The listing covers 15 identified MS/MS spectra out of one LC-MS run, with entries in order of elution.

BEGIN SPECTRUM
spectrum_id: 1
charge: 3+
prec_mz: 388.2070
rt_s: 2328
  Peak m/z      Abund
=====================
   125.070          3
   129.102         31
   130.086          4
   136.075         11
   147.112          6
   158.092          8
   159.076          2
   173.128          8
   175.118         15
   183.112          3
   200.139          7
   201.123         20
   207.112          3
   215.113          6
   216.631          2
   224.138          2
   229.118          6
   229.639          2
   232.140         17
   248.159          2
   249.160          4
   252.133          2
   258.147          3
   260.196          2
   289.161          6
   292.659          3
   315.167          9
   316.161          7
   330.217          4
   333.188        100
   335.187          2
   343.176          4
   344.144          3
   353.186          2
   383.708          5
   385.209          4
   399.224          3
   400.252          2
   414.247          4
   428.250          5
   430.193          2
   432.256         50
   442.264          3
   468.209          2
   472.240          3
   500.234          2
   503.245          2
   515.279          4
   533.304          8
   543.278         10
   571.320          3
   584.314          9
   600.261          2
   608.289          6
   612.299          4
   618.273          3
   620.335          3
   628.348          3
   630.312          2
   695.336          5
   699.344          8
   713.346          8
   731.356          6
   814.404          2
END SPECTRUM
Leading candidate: AKDIDSTVTGR
Probability: 98%
Also possible: none in contention
Intensity explained: 68%
Backbone bonds with an ion: 9 of 10
Peak assignments: y1+ +R (175.118), y2+ +G (232.140), y3+ +T (333.188), y4+ +V (432.256), y4++ (216.631), y5+ +T (533.304), y6+ +S (620.335), b2+ +AK (200.139), b3+ +D (315.167), b4+ +I (428.250), b5+ +D (543.278), b6+ +S (630.312), b7+ +T (731.356), y1-NH3+ (158.092), y2-NH3+ (215.113), y3-NH3+ (316.161), y4-H2O+ (414.247), y5-H2O++ (258.147), b2-NH3+ (183.112), b6-H2O+ (612.299), b7-H2O+ (713.346), a4+ (400.252), a5+ (515.279), internal-TG (159.076), internal-TV-CO (173.128), internal-TV (201.123), internal-DI (229.118), internal-DID (344.144), internal-KDID (472.240)

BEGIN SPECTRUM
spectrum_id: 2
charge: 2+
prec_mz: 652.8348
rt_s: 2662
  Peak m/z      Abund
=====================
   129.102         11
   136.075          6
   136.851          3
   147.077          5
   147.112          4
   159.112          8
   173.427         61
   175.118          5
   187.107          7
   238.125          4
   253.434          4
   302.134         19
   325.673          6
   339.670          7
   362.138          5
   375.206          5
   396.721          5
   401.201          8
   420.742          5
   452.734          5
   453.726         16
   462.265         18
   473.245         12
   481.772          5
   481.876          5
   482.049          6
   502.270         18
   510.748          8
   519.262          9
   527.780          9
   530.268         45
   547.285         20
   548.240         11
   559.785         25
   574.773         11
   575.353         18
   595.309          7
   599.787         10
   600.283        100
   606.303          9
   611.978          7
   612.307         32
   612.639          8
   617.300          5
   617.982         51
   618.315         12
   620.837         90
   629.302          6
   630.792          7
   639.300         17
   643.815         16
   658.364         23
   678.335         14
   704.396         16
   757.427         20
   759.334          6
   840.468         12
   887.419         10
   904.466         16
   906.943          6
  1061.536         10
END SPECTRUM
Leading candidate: SVDVM[Oxidation]VKGPGSGR
Probability: 99%
Also possible: none in contention
Intensity explained: 37%
Backbone bonds with an ion: 8 of 12
Peak assignments: y1+ +R (175.118), y5+ (473.245), y6+ +G (530.268), y7+ +K (658.364), y8+ +V (757.427), y9+ +M[Oxidation] (904.466), y9++ (452.734), y10++ +V (502.270), y11++ +D (559.785), b2+ +SV (187.107), b3+ +D (302.134), b4+ +V (401.201), b5+ +M[Oxidation] (548.240), y9-CH4SO+ (840.468), b6-H2O+ (629.302), a2+ (159.112), parent-CH4SO++ (620.837), internal-DVM[Oxidation] (362.138), internal-M[Oxidation]VK (375.206)

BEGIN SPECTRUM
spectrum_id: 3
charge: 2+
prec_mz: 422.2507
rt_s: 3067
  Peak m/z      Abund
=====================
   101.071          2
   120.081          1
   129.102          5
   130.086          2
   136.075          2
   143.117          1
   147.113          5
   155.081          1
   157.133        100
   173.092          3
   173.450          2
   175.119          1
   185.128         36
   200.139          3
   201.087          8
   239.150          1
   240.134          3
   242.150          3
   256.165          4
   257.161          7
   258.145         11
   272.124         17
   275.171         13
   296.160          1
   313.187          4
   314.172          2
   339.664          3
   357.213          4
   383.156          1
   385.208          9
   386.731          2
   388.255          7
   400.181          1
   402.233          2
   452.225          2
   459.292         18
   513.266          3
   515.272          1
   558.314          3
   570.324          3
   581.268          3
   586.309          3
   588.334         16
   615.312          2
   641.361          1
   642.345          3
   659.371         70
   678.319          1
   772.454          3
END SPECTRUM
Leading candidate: ALAEALQK
Probability: 99%
Also possible: none in contention
Intensity explained: 90%
Backbone bonds with an ion: 7 of 7
Peak assignments: y1+ +K (147.113), y2+ +Q (275.171), y3+ +L (388.255), y4+ +A (459.292), y5+ +E (588.334), y6+ +A (659.371), y7+ +L (772.454), y7++ (386.731), b2+ +AL (185.128), b3+ +A (256.165), b4+ +E (385.208), y1-H2O+ (129.102), y1-NH3+ (130.086), y2-H2O+ (257.161), y2-NH3+ (258.145), y5-H2O+ (570.324), y6-H2O+ (641.361), y6-NH3+ (642.345), a2+ (157.133), a4+ (357.213), internal-AE-CO (173.092), internal-AE (201.087), internal-LQ (242.150), internal-AEA (272.124), internal-LAE-H2O (296.160), internal-ALQ (313.187), internal-LAE (314.172), imm. Q (101.071)

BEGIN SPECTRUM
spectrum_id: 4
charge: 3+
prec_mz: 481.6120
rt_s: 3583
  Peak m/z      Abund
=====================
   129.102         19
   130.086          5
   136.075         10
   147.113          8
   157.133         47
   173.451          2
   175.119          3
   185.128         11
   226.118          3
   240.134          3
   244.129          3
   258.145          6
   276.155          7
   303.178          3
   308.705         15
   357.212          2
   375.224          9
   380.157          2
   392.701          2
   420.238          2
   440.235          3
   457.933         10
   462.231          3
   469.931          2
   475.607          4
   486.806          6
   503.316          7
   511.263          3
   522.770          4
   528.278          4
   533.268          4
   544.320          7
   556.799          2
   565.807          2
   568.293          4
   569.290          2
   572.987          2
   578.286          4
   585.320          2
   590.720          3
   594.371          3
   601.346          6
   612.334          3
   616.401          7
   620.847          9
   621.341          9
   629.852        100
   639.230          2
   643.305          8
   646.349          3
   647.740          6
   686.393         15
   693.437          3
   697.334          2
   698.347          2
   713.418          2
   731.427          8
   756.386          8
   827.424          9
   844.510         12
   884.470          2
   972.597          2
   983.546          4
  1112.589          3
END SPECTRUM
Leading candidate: ALGNDKLDIKVEK
Probability: 99%
Also possible: none in contention
Intensity explained: 74%
Backbone bonds with an ion: 12 of 12
Peak assignments: y1+ +K (147.113), y2+ +E (276.155), y3+ +V (375.224), y4+ +K (503.316), y5+ +I (616.401), y5++ (308.705), y6+ +D (731.427), y7+ +L (844.510), y8+ +K (972.597), y8++ (486.806), y9++ +D (544.320), y10++ +N (601.346), y11++ +G (629.852), y11+++ (420.238), y12++ +L (686.393), y12+++ (457.933), b2+ +AL (185.128), b8+ (827.424), y1-H2O+ (129.102), y1-NH3+ (130.086), y2-H2O+ (258.145), y3-H2O+ (357.212), y6-H2O+ (713.418), y11-H2O++ (620.847), y11-NH3++ (621.341), a2+ (157.133), parent-H2O+++ (475.607), internal-DK (244.129)

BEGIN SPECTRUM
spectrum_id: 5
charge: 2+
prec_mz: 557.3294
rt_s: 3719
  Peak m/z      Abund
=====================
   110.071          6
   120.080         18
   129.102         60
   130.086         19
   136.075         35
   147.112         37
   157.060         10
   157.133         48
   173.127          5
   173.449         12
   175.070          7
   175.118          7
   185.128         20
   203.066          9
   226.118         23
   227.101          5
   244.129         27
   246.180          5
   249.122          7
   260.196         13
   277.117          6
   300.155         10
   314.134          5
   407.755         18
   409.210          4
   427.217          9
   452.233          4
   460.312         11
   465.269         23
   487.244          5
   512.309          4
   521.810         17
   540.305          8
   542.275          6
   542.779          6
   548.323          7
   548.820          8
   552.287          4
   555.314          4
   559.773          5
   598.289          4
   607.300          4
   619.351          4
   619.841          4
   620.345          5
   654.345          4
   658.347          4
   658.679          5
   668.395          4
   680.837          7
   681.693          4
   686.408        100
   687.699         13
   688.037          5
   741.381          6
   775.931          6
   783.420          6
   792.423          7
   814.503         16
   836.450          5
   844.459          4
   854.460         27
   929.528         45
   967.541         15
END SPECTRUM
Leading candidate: ALDKPESLIK
Probability: 99%
Also possible: none in contention
Intensity explained: 67%
Backbone bonds with an ion: 8 of 9
Peak assignments: y1+ +K (147.112), y2+ +I (260.196), y4+ +SL (460.312), y6+ +PE (686.408), y7+ +K (814.503), y7++ (407.755), y8+ +D (929.528), y8++ (465.269), y9++ +L (521.810), b2+ +AL (185.128), b3+ +D (300.155), b6+ +KPE (654.345), b7+ +S (741.381), b8+ +L (854.460), b9+ +I (967.541), y1-H2O+ (129.102), y1-NH3+ (130.086), y6-H2O+ (668.395), b8-H2O+ (836.450), a2+ (157.133), parent-H2O++ (548.323), parent-NH3++ (548.820), internal-PE (227.101), internal-DK (244.129), internal-PES (314.134), internal-PESL (427.217), internal-PESLI (540.305)

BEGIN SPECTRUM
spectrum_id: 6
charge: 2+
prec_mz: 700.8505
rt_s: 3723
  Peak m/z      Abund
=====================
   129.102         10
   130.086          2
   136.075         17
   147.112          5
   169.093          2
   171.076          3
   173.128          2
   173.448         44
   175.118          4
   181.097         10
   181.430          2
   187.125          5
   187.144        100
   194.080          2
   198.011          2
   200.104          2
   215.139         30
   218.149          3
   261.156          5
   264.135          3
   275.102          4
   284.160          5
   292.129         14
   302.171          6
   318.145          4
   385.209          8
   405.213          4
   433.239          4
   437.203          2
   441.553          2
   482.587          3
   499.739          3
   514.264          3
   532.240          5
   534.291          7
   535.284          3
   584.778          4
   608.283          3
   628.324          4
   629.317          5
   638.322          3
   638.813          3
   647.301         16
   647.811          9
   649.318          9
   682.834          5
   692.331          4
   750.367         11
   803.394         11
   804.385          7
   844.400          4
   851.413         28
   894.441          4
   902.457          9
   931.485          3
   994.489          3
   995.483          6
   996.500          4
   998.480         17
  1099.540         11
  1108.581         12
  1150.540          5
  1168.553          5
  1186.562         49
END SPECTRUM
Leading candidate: TISTFTTDTTANK
Probability: 99%
Also possible: none in contention
Intensity explained: 55%
Backbone bonds with an ion: 10 of 12
Peak assignments: y1+ +K (147.112), y2+ +N (261.156), y4+ +TA (433.239), y5+ +T (534.291), y6+ +D (649.318), y7+ +T (750.367), y8+ +T (851.413), y9+ +F (998.480), y9++ (499.739), y10+ +T (1099.540), y11+ +S (1186.562), b2+ +TI (215.139), b3+ +S (302.171), y1-H2O+ (129.102), y1-NH3+ (130.086), y11-H2O+ (1168.553), y11-H2O++ (584.778), b3-H2O+ (284.160), b4-H2O+ (385.209), a2+ (187.144), parent-NH3++ (692.331), internal-STFT (437.203)

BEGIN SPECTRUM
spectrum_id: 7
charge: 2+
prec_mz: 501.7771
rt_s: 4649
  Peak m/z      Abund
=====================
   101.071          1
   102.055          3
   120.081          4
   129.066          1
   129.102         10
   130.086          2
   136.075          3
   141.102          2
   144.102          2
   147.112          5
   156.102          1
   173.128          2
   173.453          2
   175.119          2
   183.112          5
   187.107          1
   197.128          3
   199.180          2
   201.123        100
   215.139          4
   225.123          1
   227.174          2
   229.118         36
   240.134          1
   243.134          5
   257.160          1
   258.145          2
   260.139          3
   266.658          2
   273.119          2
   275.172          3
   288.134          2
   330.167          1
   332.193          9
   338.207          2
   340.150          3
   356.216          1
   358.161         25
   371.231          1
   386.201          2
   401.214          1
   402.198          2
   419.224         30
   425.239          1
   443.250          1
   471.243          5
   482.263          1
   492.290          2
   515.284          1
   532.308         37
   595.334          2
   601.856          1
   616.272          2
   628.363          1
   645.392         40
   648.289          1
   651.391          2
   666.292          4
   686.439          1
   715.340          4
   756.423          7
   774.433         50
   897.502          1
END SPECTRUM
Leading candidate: DLEIISGQK
Probability: 99%
Also possible: none in contention
Intensity explained: 87%
Backbone bonds with an ion: 7 of 8
Peak assignments: y1+ +K (147.112), y2+ +Q (275.172), y3+ +G (332.193), y4+ +S (419.224), y5+ +I (532.308), y5++ (266.658), y6+ +I (645.392), y7+ +E (774.433), b2+ +DL (229.118), b3+ +E (358.161), b4+ +I (471.243), y1-H2O+ (129.102), y1-NH3+ (130.086), y2-H2O+ (257.160), y2-NH3+ (258.145), y4-H2O+ (401.214), y4-NH3+ (402.198), y5-NH3+ (515.284), y6-NH3+ (628.363), y7-H2O+ (756.423), b3-H2O+ (340.150), a2+ (201.123), a3+ (330.167), a4+ (443.250), internal-II-CO (199.180), internal-LE-CO (215.139), internal-LE-H2O (225.123), internal-II (227.174), internal-LE (243.134), internal-SGQ (273.119), internal-LEI-H2O (338.207), internal-LEI (356.216), internal-IISG (371.231), internal-ISGQ (386.201), imm. Q (101.071), imm. E (102.055)

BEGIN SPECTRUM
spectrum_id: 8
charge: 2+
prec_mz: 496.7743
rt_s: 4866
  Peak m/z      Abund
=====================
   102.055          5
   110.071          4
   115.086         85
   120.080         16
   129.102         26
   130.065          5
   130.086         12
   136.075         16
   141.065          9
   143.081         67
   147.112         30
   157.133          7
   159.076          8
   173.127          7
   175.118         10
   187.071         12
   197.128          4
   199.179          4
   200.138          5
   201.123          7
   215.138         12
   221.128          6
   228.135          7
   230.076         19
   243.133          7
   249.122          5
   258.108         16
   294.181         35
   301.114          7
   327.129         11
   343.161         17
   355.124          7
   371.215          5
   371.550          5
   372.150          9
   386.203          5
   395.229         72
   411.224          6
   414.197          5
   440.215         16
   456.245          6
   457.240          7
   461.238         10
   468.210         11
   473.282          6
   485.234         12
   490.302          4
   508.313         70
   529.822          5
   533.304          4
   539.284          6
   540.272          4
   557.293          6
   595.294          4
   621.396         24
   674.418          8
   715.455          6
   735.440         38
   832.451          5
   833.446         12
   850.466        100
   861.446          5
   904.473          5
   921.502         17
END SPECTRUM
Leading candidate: AADNIITFK
Probability: 99%
Also possible: none in contention
Intensity explained: 80%
Backbone bonds with an ion: 8 of 8
Peak assignments: y1+ +K (147.112), y2+ +F (294.181), y3+ +T (395.229), y4+ +I (508.313), y5+ +I (621.396), y6+ +N (735.440), y7+ +D (850.466), y8+ +A (921.502), b2+ +AA (143.081), b3+ +D (258.108), b4+ +N (372.150), b5+ +I (485.234), y1-H2O+ (129.102), y1-NH3+ (130.086), y4-H2O+ (490.302), y7-H2O+ (832.451), y7-NH3+ (833.446), y8-NH3+ (904.473), b4-NH3+ (355.124), b5-NH3+ (468.210), a2+ (115.086), a5+ (457.240), internal-AD-CO (159.076), internal-AD (187.071), internal-IT-H2O (197.128), internal-NI-CO (200.138), internal-IT (215.138), internal-TF-CO (221.128), internal-NI (228.135), internal-DN (230.076), internal-TF (249.122), internal-ADN (301.114), internal-DNI (343.161), internal-ADNI (414.197), internal-DNII (456.245), imm. F (120.080)

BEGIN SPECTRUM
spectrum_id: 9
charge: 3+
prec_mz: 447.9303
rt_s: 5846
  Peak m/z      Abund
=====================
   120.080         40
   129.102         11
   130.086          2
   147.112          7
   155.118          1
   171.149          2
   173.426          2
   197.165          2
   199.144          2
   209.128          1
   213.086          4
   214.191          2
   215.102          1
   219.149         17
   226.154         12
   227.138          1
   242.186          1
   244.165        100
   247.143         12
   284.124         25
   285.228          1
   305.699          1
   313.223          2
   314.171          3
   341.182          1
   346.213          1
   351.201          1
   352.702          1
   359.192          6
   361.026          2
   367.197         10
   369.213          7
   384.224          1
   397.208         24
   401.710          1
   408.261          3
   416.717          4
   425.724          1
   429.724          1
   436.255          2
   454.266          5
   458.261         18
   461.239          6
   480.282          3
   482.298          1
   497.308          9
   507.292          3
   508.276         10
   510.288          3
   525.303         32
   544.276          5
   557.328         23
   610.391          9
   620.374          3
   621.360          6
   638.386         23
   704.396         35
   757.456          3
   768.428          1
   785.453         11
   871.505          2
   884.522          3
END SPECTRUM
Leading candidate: KLPDAIFVVDPK
Probability: 99%
Also possible: none in contention
Intensity explained: 90%
Backbone bonds with an ion: 9 of 11
Peak assignments: y1+ +K (147.112), y2+ +P (244.165), y3+ +D (359.192), y4+ +V (458.261), y5+ +V (557.328), y6+ +F (704.396), y6++ (352.702), b2+ +KL (242.186), b4+ +PD (454.266), b5+ +A (525.303), b6+ +I (638.386), b7+ +F (785.453), b8+ +V (884.522), y1-H2O+ (129.102), y1-NH3+ (130.086), y2-H2O+ (226.154), y2-NH3+ (227.138), y3-H2O+ (341.182), b4-H2O+ (436.255), b5-H2O+ (507.292), b5-NH3+ (508.276), b6-H2O+ (620.374), b6-NH3+ (621.360), b7-NH3+ (768.428), b7-H2O++ (384.224), a2+ (214.191), a5+ (497.308), a6+ (610.391), a7+ (757.456), internal-VV-CO (171.149), internal-VV (199.144), internal-PD (213.086), internal-VD (215.102), internal-FV-CO (219.149), internal-FV (247.143), internal-PDA (284.124), internal-VVD (314.171), internal-FVV (346.213), internal-LPDA (397.208), internal-FVVD (461.239), internal-PDAIF (544.276), imm. F (120.080)

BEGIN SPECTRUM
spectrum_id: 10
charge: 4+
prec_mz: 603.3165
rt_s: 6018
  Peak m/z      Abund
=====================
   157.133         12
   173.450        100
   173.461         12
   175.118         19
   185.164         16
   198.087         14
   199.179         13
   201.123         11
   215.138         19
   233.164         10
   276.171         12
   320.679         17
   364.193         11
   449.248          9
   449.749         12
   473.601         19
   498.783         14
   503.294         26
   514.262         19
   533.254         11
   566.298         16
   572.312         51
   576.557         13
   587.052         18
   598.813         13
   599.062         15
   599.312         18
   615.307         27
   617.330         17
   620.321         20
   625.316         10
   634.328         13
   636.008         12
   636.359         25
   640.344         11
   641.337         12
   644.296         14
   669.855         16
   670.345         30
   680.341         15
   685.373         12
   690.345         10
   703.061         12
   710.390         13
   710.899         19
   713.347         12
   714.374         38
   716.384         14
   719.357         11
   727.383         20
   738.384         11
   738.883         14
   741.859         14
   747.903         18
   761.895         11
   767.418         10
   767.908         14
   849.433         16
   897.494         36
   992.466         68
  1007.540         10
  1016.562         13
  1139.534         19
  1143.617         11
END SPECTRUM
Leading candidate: LREDTVYDFKFVGLSHNTLR
Probability: 99%
Also possible: none in contention
Intensity explained: 49%
Backbone bonds with an ion: 13 of 19
Peak assignments: y1+ +R (175.118), y4+ +NTL (503.294), y5+ +H (640.344), y5++ (320.679), y6+ +S (727.383), y6++ (364.193), y8+ +GL (897.494), y8++ (449.248), y9++ +V (498.783), y10+ +F (1143.617), y10++ (572.312), y11++ +K (636.359), y12+++ +F (473.601), y13++ +D (767.418), y14+++ +Y (566.298), y15+++ +V (599.312), b4+ (514.262), b5+ +T (615.307), b6+ +V (714.374), b8+ +YD (992.466), b9+ +F (1139.534), b10++ +K (634.328), b10-H2O++ (625.316), parent-H2O++++ (598.813), parent-NH3++++ (599.062), internal-TV (201.123), internal-TL (215.138), internal-FK (276.171)

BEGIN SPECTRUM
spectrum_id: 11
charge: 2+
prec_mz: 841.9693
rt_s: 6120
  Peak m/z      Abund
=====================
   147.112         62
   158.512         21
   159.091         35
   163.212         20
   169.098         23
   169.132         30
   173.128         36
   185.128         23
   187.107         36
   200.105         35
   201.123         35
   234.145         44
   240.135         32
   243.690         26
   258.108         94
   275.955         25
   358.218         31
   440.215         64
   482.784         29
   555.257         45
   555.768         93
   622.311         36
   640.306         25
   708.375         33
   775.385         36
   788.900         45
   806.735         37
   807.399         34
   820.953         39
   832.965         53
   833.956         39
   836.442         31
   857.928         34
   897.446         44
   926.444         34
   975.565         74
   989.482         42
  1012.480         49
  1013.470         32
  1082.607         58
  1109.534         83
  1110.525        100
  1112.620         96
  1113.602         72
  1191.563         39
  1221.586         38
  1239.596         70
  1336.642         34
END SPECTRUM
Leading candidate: AGEISIHATELTLLSK
Probability: 90%
Also possible: none in contention
Intensity explained: 24%
Backbone bonds with an ion: 5 of 15
Peak assignments: y1+ +K (147.112), y2+ +S (234.145), y9+ (975.565), y10+ +H (1112.620), b3+ +AGE (258.108), b7+ (708.375), b5-H2O+ (440.215), parent-H2O++ (832.965)

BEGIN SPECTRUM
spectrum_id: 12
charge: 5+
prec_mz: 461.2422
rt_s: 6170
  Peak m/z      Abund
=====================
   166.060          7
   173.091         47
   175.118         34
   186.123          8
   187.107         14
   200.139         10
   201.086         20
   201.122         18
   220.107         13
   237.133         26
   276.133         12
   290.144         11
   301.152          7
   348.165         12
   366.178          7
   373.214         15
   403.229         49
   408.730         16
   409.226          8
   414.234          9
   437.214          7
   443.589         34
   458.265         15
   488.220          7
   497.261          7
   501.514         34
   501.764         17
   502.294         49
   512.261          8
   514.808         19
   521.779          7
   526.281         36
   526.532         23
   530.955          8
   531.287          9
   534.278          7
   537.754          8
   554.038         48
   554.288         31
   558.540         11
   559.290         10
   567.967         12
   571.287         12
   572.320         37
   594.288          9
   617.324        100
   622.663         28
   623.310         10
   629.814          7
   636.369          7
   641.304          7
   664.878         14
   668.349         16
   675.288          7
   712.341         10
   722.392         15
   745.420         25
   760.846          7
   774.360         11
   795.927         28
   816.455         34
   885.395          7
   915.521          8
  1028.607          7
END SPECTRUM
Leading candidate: AEVHFQFDGKDLVAKDVLDR
Probability: 99%
Also possible: none in contention
Intensity explained: 66%
Backbone bonds with an ion: 17 of 19
Peak assignments: y1+ +R (175.118), y2+ +D (290.144), y3+ +L (403.229), y4+ +V (502.294), y5+ +D (617.324), y6+ +K (745.420), y6++ (373.214), y7+ +A (816.455), y7++ (408.730), y8+ +V (915.521), y8++ (458.265), y9+ +L (1028.607), y9++ (514.808), y10++ +D (572.320), y11++ +K (636.369), y12++ +G (664.878), y12+++ (443.589), y13++ +D (722.392), y14++ +F (795.927), y14+++ (530.955), y16+++ +FQ (622.663), y17+++ +H (668.349), b2+ +AE (201.086), b4+ +VH (437.214), b6+ +FQ (712.341), a2+ (173.091), internal-GK (186.123), internal-AK (200.139), internal-VH (237.133), internal-FQ (276.133), internal-DGK (301.152), internal-EVH-H2O (348.165), internal-EVH (366.178), internal-GKDL (414.234), internal-VHFQ (512.261), y14+++ 13C (531.287)

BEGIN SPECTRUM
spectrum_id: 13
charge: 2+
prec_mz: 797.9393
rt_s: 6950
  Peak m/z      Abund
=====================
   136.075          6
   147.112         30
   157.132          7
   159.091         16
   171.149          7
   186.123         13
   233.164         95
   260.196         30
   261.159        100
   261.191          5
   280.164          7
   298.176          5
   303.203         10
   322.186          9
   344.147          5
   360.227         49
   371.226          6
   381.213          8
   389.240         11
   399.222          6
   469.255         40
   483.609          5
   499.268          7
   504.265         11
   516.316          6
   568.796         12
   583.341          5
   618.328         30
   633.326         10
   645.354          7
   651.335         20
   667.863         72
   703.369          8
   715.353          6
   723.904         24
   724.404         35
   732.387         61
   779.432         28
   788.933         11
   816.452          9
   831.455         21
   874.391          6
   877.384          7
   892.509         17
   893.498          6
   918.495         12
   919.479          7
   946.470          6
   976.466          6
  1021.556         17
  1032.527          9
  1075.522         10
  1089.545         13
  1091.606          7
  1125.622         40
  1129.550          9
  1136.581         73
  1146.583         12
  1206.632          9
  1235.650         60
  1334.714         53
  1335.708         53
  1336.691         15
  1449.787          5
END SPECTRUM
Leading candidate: FIVVDELKFDEIK
Probability: 99%
Also possible: none in contention
Intensity explained: 67%
Backbone bonds with an ion: 12 of 12
Peak assignments: y1+ +K (147.112), y2+ +I (260.196), y3+ +E (389.240), y4+ +D (504.265), y5+ +F (651.335), y6+ +K (779.432), y7+ +L (892.509), y8+ +E (1021.556), y9+ +D (1136.581), y9++ (568.796), y10+ +V (1235.650), y10++ (618.328), y11+ +V (1334.714), y11++ (667.863), y12++ +I (724.404), b2+ +FI (261.159), b3+ +V (360.227), b6+ +VDE (703.369), b7+ +L (816.452), b9+ +KF (1091.606), b10+ +D (1206.632), y3-H2O+ (371.226), y5-H2O+ (633.326), y6-H2O++ (381.213), a2+ (233.164), parent-H2O++ (788.933), internal-VDE (344.147), y11+ 13C (1335.708)

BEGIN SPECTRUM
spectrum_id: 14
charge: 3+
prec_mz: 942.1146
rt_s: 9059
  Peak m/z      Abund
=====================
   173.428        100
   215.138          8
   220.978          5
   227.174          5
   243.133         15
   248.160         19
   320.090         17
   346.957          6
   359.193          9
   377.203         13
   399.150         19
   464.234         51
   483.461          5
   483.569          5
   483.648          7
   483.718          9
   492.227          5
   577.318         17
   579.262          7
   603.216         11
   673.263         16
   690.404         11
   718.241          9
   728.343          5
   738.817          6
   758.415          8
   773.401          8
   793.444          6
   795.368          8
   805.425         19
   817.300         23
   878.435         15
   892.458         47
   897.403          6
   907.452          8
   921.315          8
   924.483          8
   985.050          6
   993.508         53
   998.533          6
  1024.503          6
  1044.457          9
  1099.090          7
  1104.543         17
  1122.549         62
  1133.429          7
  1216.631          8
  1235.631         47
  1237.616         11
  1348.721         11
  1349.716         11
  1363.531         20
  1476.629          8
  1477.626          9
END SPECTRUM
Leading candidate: SAC[+58.0055]PDADVSTQTELLLETSDLLSETK
Probability: 90%
Also possible: none in contention
Peak assignments: y2+ +TK (248.160), y3+ +E (377.203), y4+ +S (464.234), y5+ +L (577.318), y6+ +L (690.404), y7+ +D (805.425), y8+ +S (892.458), y9+ +T (993.508), y10+ +E (1122.549), y11+ +L (1235.631), y12+ +L (1348.721), b3+ +SAC[+58.0055] (320.090), b6+ +PDA (603.216), b7+ +D (718.241), b8+ +V (817.300), b11+ +STQ (1133.429), b13+ +TE (1363.531), b14+ +L (1476.629), y3-H2O+ (359.193), y10-H2O+ (1104.543), internal-EL-CO (215.138), internal-LL (227.174), internal-EL (243.133), internal-PDAD (399.150), y12+ 13C (1349.716), b14+ 13C (1477.626)

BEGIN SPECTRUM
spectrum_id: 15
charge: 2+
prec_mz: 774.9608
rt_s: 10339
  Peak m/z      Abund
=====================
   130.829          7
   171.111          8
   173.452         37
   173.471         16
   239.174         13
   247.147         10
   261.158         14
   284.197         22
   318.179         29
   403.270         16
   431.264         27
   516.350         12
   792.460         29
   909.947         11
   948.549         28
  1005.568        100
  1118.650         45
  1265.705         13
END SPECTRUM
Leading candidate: IGLFLGGVLFGTAGVK
Probability: 90%
Also possible: none in contention
Intensity explained: 76%
Backbone bonds with an ion: 6 of 15
Peak assignments: y8+ (792.460), y10+ +GV (948.549), y11+ +G (1005.568), y12+ +L (1118.650), y13+ +F (1265.705), b2+ +IG (171.111), b3+ +L (284.197), b4+ +F (431.264), a4+ (403.270), internal-LF (261.158), internal-GLF (318.179)

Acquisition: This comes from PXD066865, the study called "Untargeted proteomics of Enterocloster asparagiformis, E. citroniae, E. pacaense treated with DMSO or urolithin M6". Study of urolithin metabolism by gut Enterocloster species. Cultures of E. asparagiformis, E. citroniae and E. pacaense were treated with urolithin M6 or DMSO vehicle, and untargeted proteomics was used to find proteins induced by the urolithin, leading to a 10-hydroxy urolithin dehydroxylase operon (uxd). Sample conditions: material: cell lysate; treatment: vehicle (DMSO); time: 4 h. Protease: trypsin. The instrument in this experiment was Orbitrap Fusion.